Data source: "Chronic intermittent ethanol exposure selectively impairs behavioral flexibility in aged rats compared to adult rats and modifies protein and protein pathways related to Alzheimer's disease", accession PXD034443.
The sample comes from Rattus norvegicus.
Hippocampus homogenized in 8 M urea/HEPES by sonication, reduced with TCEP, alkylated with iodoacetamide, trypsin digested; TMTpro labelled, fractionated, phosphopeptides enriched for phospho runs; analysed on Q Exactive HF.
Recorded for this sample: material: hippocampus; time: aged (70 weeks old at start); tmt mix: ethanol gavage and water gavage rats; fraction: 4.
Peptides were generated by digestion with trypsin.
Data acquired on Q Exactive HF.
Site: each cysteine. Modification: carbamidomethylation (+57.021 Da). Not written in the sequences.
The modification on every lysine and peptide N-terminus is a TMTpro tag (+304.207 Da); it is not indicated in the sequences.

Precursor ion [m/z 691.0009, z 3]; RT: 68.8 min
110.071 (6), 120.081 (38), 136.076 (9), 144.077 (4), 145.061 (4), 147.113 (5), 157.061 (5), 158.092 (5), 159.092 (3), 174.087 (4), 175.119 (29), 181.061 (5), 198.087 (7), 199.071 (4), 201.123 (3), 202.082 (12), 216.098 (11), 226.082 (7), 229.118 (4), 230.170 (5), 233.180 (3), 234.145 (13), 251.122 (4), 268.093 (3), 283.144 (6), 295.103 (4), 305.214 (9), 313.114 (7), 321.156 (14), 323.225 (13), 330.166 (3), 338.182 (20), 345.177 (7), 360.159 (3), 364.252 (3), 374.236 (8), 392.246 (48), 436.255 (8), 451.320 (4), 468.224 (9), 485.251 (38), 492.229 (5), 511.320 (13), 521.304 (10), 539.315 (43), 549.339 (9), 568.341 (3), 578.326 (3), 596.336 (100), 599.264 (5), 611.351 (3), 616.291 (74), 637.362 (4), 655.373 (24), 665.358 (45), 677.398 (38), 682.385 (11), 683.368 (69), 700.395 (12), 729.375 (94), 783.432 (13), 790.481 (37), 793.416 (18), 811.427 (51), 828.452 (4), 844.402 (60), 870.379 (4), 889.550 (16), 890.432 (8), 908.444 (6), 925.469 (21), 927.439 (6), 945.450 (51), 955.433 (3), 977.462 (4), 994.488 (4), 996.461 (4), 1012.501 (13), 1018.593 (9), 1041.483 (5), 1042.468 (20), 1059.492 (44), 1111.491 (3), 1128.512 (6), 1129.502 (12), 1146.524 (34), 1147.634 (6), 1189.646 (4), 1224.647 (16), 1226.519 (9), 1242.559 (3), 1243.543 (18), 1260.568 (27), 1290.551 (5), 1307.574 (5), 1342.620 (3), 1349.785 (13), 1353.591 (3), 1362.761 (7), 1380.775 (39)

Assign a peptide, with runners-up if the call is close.
SFGSQNSNTDIMFYR, 0.99

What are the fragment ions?
120.081: F immonium
136.076: Y immonium
145.061: internal GS
158.092: y(1)-NH3+
174.087: internal NS-CO
175.119: y(1)+
198.087: internal SQ-H2O
201.123: internal DI-CO
202.082: internal NS
216.098: internal SQ
229.118: internal DI
305.214: intact tag
321.156: y(2)-NH3+
330.166: internal TDI
338.182: y(2)+
360.159: internal DIM
364.252: a(1)+
392.246: b(1)+
468.224: y(3)-NH3+
485.251: y(3)+
511.320: a(2)+
521.304: b(2)-H2O+
539.315: b(2)+
568.341: a(3)+
578.326: b(3)-H2O+
596.336: b(3)+
599.264: y(4)-NH3+
616.291: y(4)+
655.373: a(4)+
665.358: b(4)-H2O+
683.368: b(4)+
729.375: y(5)+
783.432: a(5)+
793.416: b(5)-H2O+
811.427: b(5)+
844.402: y(6)+
908.444: b(6)-NH3+
925.469: b(6)+
927.439: y(7)-H2O+
945.450: y(7)+
994.488: b(7)-H2O+
1012.501: b(7)+
1041.483: y(8)-H2O+
1042.468: y(8)-NH3+
1059.492: y(8)+
1128.512: y(9)-H2O+
1129.502: y(9)-NH3+
1146.524: y(9)+
1242.559: y(10)-H2O+
1243.543: y(10)-NH3+
1260.568: y(10)+
1342.620: b(10)+